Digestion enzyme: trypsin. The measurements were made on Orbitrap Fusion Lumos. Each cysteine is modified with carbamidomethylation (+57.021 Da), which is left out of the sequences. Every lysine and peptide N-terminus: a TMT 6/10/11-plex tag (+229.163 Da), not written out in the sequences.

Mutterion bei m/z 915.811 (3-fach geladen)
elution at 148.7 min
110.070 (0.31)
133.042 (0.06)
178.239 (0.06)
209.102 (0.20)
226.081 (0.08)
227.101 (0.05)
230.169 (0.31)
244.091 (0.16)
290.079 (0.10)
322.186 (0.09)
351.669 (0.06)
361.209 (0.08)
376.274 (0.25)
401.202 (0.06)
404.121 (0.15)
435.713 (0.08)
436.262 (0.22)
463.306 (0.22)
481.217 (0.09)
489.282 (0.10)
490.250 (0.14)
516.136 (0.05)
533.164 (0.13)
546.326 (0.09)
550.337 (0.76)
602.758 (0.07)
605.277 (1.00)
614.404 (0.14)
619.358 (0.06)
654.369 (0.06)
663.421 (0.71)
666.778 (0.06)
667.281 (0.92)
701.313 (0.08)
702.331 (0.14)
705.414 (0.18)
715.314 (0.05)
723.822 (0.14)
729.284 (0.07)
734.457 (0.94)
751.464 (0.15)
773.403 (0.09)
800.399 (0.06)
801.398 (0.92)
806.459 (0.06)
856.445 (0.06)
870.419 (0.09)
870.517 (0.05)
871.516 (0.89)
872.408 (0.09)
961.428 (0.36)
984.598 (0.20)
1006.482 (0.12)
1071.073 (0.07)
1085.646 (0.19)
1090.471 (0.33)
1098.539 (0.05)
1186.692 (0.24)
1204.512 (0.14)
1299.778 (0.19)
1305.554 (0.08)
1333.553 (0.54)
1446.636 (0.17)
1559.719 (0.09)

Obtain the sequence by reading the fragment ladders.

Precursor: m/z 915.811; charge: 3+; neutral mass: 2744.411 Da.

y ions in order from the C-terminus, measured from water plus a proton (19.018):
y1 376.274: +357.256 = K(+229.16)
y2 463.306: +87.032 = S
y3 550.337: +87.031 = S
y4 663.421: +113.084 = L/I
y5 734.457: +71.036 = A
y6 871.516: +137.059 = H
y7 984.598: +113.082 = L/I
y8 1085.646: +101.048 = T
y9 1186.692: +101.046 = T
y10 1299.778: +113.086 = L/I
Step from the final y ion to the whole peptide (MH+): 1445.64 = a stretch of undetermined residues

Here is the b series, read from the N-terminus and starting from a proton (1.007):
b1 361.209: +360.202 = M with the terminal +229.16
b2 490.250: +129.041 = E
b3 605.277: +115.027 = D
b4 702.331: +97.054 = P
b5 801.398: +99.067 = V
b6 961.428: +160.030 = C(+57.02)
b7 1090.471: +129.043 = E
b8 1204.512: +114.041 = N
b9 1333.553: +129.041 = E
b10 1446.636: +113.083 = L/I
b11 1559.719: +113.083 = L/I

The match is MEDPVCENEILTTLHAISSK (calculated mass 2744.413 Da). The steps do not tell L from I, so the letters chosen there are not shown by the ladders.

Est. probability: 0.99
Peaks accounted for: 110.070 = immonium H | 133.042 = immonium C(cam) | 209.102 = internal-HA | 226.081 = internal-EN-H2O | 230.169 = intact tag | 244.091 = internal-EN | 290.079 = internal-CE | 322.186 = internal-LHA | 361.209 = b1 | 376.274 = y1 | 404.121 = internal-CEN | 436.262 = y6²⁺ | 463.306 = y2 | 490.250 = b2 | 533.164 = internal-CENE | 550.337 = y3 | 605.277 = b3 | 663.421 = y4 | 702.331 = b4 | 729.284 = internal-PVCENE | 734.457 = y5 | 773.403 = a5 | 801.398 = b5 | 871.516 = y6 | 961.428 = b6 | 984.598 = y7 | 1006.482 = b15²⁺ | 1071.073 = y17²⁺ | 1085.646 = y8 | 1090.471 = b7 | 1098.539 = b17²⁺ | 1186.692 = y9 | 1204.512 = b8 | 1299.778 = y10 | 1305.554 = a9 | 1333.553 = b9 | 1446.636 = b10 | 1559.719 = b11